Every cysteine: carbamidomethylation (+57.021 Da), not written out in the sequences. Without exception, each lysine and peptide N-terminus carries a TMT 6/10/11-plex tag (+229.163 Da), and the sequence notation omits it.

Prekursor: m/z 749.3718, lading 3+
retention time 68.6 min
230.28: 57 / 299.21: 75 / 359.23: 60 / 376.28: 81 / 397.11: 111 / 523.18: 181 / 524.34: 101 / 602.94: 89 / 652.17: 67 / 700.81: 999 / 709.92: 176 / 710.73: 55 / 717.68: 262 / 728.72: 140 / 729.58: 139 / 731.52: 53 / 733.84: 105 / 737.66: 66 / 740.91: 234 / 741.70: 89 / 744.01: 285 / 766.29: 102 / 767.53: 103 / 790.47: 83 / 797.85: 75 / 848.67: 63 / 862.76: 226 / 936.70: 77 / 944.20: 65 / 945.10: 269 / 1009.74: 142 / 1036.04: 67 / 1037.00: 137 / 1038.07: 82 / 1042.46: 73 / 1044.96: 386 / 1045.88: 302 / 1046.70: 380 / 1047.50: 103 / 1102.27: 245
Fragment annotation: y1 at 376.28, y2 at 523.18, b8²⁺ at 602.94, y3 at 652.17, y9²⁺ at 728.72, b10²⁺ at 740.91, y4 at 766.29, b5 at 790.47, b11²⁺ at 797.85, b12²⁺ at 862.76, y13²⁺ at 944.20, y6 at 1042.46
Proposed sequence: ESQSEREEFENEFK
Estimated confidence: 99%
Mods: only the fixed ones
Elemental formula: C91[13C]8H150N22[15N]2O35
Precursor error: +1.4 ppm
Share of listed intensity explained: 22%
Bonds covered: 7 of 13
Residues the ladder does not order: S2-E5, R6-E8, F9-E10

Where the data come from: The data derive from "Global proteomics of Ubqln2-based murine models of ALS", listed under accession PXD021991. The study covers Homo sapiens and Mus musculus. The study asks how loss or mutation of the proteasome shuttle UBQLN2, linked to familial ALS/FTD, changes the proteome of mouse neural tissue. This dataset is one TMT10-plex of hippocampus from Ubqln2 knockout and wild-type littermate male mice. It was split into 12 high-pH reversed-phase fractions, each analysed by SPS-MS3. Sample details: material: hippocampus; tmt channels: Ubqln2 knockout and wild type littermates mixed; method: TMT10-plex SPS-MS3, Orbitrap Fusion; fraction: 4. The protease used was trypsin. Fragmentation was carried out by CID. Low-resolution MS/MS; allow 0.5 m/z on fragment masses.